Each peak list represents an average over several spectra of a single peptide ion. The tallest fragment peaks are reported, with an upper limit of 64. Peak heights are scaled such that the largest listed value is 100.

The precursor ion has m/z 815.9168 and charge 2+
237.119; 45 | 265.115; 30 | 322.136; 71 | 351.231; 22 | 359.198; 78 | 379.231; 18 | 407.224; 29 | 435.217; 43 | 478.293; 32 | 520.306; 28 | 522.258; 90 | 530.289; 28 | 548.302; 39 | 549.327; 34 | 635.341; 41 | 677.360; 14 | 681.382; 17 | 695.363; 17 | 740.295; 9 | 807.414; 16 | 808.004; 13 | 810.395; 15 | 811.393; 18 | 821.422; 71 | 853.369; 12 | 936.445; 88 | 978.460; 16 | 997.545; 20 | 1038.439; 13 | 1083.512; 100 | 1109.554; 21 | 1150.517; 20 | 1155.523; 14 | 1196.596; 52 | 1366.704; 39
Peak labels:
359.198 → y3+ +PSR
522.258 → y4+ +Y
635.341 → y5+ +L
821.422 → y6+ +W
936.445 → y7+ +D
1083.512 → y8+ +F
1196.596 → y9+ +L
1366.704 → y11+ +GL
265.115 → b2+ +TY
322.136 → b3+ +G
435.217 → b4+ +L
548.302 → b5+ +L
695.363 → b6+ +F
810.395 → b7+ +D
1109.554 → b9+ +WL
530.289 → b5-H2O+
677.360 → b6-H2O+
978.460 → b8-H2O+
237.119 → a2+
407.224 → a4+
520.306 → a5+
Putative IDs: {"TYGLLFDWLYPSR": "near certain, 99%"}
Modifications: none; Elemental formula: C80H111N17O20; Calculated monoisotopic mass: 1629.8191 Da; Share of listed intensity explained: 79%; Residues the ladder does not order: T1-Y2, P11-R13

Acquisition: This sample is of Zea mays origin. How were the ions fragmented? By CID.